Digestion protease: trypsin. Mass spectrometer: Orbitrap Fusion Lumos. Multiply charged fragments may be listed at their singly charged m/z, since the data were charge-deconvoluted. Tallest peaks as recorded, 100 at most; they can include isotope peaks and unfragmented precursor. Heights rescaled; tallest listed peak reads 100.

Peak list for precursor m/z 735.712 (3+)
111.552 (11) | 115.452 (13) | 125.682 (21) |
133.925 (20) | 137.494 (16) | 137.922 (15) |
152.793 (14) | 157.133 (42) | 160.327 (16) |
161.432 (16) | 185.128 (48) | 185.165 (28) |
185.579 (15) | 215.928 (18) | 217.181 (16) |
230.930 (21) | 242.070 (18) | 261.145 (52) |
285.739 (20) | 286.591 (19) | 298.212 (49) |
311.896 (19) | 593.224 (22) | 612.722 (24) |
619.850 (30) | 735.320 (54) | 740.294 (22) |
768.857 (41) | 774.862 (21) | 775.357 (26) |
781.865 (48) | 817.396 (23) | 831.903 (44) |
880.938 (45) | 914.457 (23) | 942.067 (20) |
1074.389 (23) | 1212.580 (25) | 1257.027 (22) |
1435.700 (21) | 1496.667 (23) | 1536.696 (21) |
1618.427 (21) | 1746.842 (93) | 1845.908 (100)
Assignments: 157.133: a2, 185.128: b2, 261.145: y2, 298.212: b3, 1536.696: b14, 1746.842: b16, 1845.908: b17
Putative IDs: {"AILVESGQPVEFDEPLVVIE + a sodium ion in place of a proton (+21.982 Da) (site open)": "possible, 40%"}
Measured neutral mass: 2204.114 Da